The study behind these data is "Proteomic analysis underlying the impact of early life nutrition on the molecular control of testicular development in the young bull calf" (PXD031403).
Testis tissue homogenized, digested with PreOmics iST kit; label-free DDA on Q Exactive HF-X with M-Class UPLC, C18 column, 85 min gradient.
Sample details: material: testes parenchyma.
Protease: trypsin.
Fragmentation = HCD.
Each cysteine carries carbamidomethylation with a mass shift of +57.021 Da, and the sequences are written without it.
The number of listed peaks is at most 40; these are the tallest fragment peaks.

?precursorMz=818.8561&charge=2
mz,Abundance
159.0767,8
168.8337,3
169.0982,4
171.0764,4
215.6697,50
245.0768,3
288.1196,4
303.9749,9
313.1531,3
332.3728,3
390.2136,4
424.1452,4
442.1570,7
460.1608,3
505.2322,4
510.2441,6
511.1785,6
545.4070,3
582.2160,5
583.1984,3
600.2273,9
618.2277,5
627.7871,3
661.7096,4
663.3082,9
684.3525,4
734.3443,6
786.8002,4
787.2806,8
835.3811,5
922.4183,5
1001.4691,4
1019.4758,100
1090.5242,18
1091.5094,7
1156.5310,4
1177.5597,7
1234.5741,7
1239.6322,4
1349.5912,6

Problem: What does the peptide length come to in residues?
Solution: Length: 17 residues.

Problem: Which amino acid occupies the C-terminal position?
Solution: It is arginine (R).

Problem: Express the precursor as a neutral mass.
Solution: 1635.698 Da = 2 × (m/z − 1.00728).

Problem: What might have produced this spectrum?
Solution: SAEN(deam)GSAPSTASADQSR
Match probability: 0.99

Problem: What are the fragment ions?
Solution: 1019.4758 y(10)+, 1090.5242 y(11)+, 663.3082 y(6)+, 600.2273 b(7)-H2O+, 159.0767 b(2)+, 442.1570 b(5)-H2O+, 1177.5597 y(12)+, 1234.5741 y(13)+, 734.3443 y(7)+, 1349.5912 y(14)+, 510.2441 y(10)++, 835.3811 y(8)+, 618.2277 b(7)+, 922.4183 y(9)+, 1001.4691 y(10)-H2O+, 390.2136 y(3)+, 505.2322 y(4)+, 288.1196 b(3)+, 169.0982 internal AP, 245.0768 internal EN(deam), 313.1531 internal GSAP, 460.1608 b(5)+

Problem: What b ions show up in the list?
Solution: b2, b3, b5 and b7.

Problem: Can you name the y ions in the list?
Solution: y3, y4, y6, y7, y8, y9, y10, y11, y12, y13 and y14.

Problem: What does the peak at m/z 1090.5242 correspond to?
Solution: It is y(11)+ at m/z 1090.5242: the last 11 residues (APSTASADQSR), charge 1+.